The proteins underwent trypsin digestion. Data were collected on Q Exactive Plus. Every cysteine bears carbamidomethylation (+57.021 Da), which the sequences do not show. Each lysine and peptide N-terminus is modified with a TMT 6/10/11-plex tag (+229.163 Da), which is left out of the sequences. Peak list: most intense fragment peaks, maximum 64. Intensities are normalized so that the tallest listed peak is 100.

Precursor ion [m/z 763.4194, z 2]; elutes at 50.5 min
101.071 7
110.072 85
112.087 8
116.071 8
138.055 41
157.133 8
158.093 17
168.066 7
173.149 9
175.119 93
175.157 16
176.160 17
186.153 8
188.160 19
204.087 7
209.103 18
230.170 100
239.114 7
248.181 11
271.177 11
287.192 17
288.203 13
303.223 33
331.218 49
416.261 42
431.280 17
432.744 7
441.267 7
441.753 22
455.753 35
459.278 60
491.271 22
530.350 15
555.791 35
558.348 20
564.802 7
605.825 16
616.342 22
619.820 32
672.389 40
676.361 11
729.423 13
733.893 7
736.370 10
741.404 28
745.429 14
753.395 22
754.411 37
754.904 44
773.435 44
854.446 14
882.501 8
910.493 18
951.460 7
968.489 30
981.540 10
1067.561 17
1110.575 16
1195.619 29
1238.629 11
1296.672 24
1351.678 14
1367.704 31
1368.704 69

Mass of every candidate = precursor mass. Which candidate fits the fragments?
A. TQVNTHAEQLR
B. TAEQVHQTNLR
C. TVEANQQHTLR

It is A, TQVNTHAEQLR.

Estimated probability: 99%
Ion assignments: 230.17 (intact tag), 175.12 (y1), 110.07 (H immonium), 459.28 (b2), 331.22 (b1), 773.44 (b5), 754.90 (precursor-17^2), 416.26 (y3), 672.39 (b4), 754.41 (precursor-18^2), 455.75 (b6^2), 555.79 (b8^2), 303.22 (a1), 619.82 (b9^2), 968.49 (y8), 1195.62 (y10), 491.27 (b7^2), 753.40 (y6), 616.34 (y5), 558.35 (b3), 209.10 (HA internal), 910.49 (b6), 1067.56 (y9), 431.28 (a2), 158.09 (y1-17), 1110.58 (b8), 530.35 (a3), 854.45 (y7), 288.20 (y2), 271.18 (y2-17), 676.36 (b10^2), 1238.63 (b9), 736.37 (y6-17), 981.54 (b7), 112.09 (R-17 immonium), 882.50 (a6), 441.27 (b2-18), 101.07 (Q immonium), 951.46 (y8-17), 239.11 (TH internal)